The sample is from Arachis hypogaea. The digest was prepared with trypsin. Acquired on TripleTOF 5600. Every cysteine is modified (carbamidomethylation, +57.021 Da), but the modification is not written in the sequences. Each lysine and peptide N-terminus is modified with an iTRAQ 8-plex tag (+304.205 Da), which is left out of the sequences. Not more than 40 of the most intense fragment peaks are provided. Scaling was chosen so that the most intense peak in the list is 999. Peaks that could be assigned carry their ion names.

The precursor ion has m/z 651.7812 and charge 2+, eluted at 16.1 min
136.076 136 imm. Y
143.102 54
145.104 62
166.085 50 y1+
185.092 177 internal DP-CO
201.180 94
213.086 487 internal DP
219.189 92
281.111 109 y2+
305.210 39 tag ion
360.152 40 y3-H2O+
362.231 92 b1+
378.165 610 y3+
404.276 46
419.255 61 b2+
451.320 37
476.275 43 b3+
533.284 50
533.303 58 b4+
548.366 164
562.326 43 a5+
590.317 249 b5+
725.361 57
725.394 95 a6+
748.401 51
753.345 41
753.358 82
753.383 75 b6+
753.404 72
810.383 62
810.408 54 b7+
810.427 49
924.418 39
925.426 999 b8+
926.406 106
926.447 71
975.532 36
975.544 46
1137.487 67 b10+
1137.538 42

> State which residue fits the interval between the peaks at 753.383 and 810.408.
Gap: 57.025 | Match: glycine (G) | Residue mass: 57.021

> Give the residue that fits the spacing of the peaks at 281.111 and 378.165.
Measured gap 97.054 versus residue mass 97.053: a match to proline (P).

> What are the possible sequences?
{"GGGGGYGDPDF": "99%"}

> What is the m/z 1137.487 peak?
The peak at m/z 1137.487 is the ion b10+, which here means the first 10 residues (GGGGGYGDPD), charge 1+.

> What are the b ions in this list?
b1, b2, b3, b4, b5, b6, b7, b8 and b10.

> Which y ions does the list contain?
y1, y2 and y3.

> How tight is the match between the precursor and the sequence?
The expected m/z is 651.7988, making the error -27.0 ppm.